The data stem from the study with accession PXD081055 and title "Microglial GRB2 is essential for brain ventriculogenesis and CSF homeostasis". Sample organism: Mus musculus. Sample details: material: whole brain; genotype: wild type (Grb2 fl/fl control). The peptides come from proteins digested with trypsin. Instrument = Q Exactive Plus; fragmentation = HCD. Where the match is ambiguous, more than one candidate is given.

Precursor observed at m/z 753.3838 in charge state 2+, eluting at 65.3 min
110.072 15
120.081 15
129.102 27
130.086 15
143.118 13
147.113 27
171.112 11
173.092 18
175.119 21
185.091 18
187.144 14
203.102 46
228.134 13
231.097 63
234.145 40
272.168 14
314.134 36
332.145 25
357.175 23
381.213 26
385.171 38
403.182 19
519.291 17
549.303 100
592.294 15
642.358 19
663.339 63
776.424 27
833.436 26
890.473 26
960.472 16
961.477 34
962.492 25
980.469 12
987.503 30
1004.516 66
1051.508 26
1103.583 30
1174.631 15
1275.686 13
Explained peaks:
- y1, 147.113
- y2, 234.145
- y3, 381.213
- y5, 549.303
- y6, 663.339
- y7, 776.424
- y8, 890.473
- y9, 1004.516
- y10, 1103.583
- y11, 1174.631
- b2, 231.097
- b3, 332.145
- b4, 403.182
- y1-H2O, 129.102
- y1-NH3, 130.086
- b3-H2O, 314.134
- b4-H2O, 385.171
- a2, 203.102
- int(AV-CO), 143.118
- int(AV), 171.112
- int(TA), 173.092
- int(NL), 228.134
- imm F, 120.081
Call: TETAVNNLNPAFSK
Confidence: high, 99%
Molecular formula: C65H104N18O23 | Matched intensity: 69% | Bond coverage: 11 of 13 | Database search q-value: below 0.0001 | Protein match: Copine-2 (Cpne2, P59108) | Measured neutral mass: 1504.753 Da | Order taken from the database: T1-E2, P10-A11